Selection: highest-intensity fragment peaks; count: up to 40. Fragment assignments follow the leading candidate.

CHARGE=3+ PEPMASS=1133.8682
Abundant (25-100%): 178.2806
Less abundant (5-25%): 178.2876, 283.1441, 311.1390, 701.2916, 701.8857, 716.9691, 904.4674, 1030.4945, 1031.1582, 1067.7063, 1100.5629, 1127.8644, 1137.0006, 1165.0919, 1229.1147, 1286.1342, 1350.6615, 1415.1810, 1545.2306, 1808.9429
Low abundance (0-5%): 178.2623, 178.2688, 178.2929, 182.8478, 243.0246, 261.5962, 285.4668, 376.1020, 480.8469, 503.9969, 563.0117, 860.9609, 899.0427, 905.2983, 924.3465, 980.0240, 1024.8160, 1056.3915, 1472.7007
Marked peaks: 860.9609 y15^2+, 904.4674 y16^2+ +S, 1545.2306 y26^2+, 1030.4945 y26^3+, 311.1390 b2 +FY, 701.2916 b5 +FNE, 1056.3915 b8-NH3, 283.1441 a2, 1127.8644 precursor-H2O^3+
Peptide: FYFNEENEQYDISGYVQEEQSIIGELKK
Match confidence: uncertain

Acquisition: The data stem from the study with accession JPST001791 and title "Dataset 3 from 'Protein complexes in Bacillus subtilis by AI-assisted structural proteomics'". This sample is of Bacillus subtilis subsp. subtilis str. 168 origin. Sample conditions: strain: 168; material: cells, soluble proteome; treatment: in-cell crosslinking with DSSO; extract: crosslinked peptides enriched by cation exchange and size exclusion chromatography. The proteins had been digested by trypsin. Mass spectrometer used: Orbitrap Fusion Lumos.